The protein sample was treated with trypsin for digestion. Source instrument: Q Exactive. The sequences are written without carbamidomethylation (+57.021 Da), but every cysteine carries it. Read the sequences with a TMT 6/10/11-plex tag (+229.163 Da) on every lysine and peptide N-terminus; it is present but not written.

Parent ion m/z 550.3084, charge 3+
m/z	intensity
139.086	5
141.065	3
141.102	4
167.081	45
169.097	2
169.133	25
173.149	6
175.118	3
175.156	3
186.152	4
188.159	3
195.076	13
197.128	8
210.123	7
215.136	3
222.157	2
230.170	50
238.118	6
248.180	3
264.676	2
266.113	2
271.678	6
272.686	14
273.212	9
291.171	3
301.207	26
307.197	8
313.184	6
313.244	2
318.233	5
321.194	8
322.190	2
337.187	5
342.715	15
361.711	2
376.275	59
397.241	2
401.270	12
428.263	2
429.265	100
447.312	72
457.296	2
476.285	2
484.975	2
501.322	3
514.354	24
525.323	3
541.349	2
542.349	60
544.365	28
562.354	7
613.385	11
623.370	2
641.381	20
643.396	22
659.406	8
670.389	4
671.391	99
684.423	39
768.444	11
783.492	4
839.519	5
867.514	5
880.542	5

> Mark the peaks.
y1 +K = 376.275 | y2 +A = 447.312 | y3 +P = 544.365 | y3++ = 272.686 | b1 +A = 301.207 | b2 +Q = 429.265 | b3 +L = 542.349 | b4 +E = 671.391 | b5 +P = 768.444 | b6 +V = 867.514 | y4-H3PO4 = 613.385 | y4-H3PO4++ = 307.197 | y5-H3PO4 = 684.423 | y5-H3PO4++ = 342.715 | y6-H3PO4 = 783.492 | y7-H3PO4 = 880.542 | b3-NH3 = 525.323 | a1 = 273.212 | a2 = 401.270 | a3 = 514.354 | a4 = 643.396 | a6 = 839.519 | internal-PA-CO = 141.102 | internal-PA = 169.097 | internal-PV-CO = 169.133 | internal-PV = 197.128 | intact tag = 230.170

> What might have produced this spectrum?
{"AQLEPVAS(+79.97)PAK": 0.99}